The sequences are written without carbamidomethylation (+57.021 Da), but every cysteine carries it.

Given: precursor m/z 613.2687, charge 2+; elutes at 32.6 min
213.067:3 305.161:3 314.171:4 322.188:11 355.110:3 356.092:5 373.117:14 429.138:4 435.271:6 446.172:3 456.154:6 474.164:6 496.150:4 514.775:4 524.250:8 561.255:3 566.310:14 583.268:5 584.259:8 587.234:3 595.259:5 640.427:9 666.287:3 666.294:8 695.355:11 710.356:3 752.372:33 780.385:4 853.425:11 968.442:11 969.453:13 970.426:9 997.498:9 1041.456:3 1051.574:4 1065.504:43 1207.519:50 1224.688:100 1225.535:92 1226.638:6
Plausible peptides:
1. CPDTGEMIFR (very strong)
Mods: only the fixed ones; Theoretical neutral mass: 1224.5267 Da; Precursor mass error: -3.2 ppm; Share of listed intensity explained: 53%; Cleavages seen: 8 of 9; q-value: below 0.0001; Source protein: Acetyl-coenzyme A carboxylase carboxyl transferase subunit beta (accD, B8H660); Species: Caulobacter vibrioides; Measured neutral mass: 1224.523 Da
Assigned peaks:
213.067 3 ?
305.161 3 y(2)-NH3
314.171 4 ?
322.188 11 y(2)
355.110 3 b(3)-H2O
356.092 5 ?
373.117 14 b(3)
429.138 4 ?
435.271 6 y(3)
446.172 3 a(4)
456.154 6 b(4)-H2O
474.164 6 b(4)
496.150 4 ?
514.775 4 ?
524.250 8 y(9)-H2O++
561.255 3 ?
566.310 14 y(4)
583.268 5 ?
584.259 8 ?
587.234 3 ?
595.259 5 ?
640.427 9 ?
666.287 3 ?
666.294 8 ?
695.355 11 y(5)
710.356 3 ?
752.372 33 y(6)
780.385 4 ?
853.425 11 y(7)
968.442 11 y(8)
969.453 13 y(8) isotope
970.426 9 ?
997.498 9 ?
1041.456 3 ?
1051.574 4 ?
1065.504 43 y(9)
1207.519 50 ?
1224.688 100 ?
1225.535 92 prec
1226.638 6 ?

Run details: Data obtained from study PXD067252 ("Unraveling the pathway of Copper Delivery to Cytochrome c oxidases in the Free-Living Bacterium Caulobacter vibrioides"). Origin (species): Caulobacter vibrioides NA1000. Cleaved with trypsin. For these measurements the instrument was timsTOF Pro.